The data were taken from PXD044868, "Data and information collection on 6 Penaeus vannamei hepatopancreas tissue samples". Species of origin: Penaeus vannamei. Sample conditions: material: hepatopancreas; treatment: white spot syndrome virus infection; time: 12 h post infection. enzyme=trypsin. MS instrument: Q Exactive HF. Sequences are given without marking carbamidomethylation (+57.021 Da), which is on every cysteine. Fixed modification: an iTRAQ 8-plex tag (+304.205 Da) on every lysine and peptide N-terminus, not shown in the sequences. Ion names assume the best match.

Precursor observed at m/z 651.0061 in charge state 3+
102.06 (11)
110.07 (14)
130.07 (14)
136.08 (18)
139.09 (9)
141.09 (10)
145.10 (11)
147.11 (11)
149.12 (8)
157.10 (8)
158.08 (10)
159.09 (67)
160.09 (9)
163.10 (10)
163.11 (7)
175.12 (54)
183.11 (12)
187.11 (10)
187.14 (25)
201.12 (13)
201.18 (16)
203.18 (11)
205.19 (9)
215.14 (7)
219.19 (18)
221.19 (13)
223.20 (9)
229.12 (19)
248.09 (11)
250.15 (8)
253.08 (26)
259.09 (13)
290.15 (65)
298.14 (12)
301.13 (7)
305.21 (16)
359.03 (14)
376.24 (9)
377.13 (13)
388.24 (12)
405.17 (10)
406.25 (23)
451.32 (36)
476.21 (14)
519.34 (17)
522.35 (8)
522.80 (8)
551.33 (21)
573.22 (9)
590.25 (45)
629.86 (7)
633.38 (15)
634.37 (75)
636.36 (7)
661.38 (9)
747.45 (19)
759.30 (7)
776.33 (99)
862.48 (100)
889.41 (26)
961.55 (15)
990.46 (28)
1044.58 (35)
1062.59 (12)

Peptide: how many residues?
The peptide has 14 residues.

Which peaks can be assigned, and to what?
175.12 y1 +R, 290.15 y2 +D, 405.17 y3 +D, 476.21 y4 +A, 590.25 y5 +N, 776.33 y6 +W, 889.41 y7 +I, 990.46 y8 +T, 406.25 b1 +T, 519.34 b2 +L, 634.37 b3 +D, 747.45 b4 +L, 862.48 b5 +D, 961.55 b6 +V, 1062.59 b7 +T, 573.22 y5-NH3, 759.30 y6-NH3, 1044.58 b7-H2O, 183.11 VT-H2O internal, 187.14 TI-CO internal, 201.12 VT internal, 215.14 TI internal, 229.12 LD internal, 301.13 WN internal, 159.09 imm. W

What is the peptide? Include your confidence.
TLDLDVTIWNADDR
Estimated confidence: very strong

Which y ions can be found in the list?
y1, y2, y3, y4, y5, y6, y7 and y8.

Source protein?
beta-N-acetylhexosaminidase (C7M84_009852, A0A3R7SRF7), residues 136 to 149; the same sequence is also encoded elsewhere (other genes: 1).

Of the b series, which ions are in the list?
b1, b2, b3, b4, b5, b6 and b7.

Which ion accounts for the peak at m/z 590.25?
The signal at m/z 590.25 is annotated y5: the last 5 residues (NADDR), charge 1+.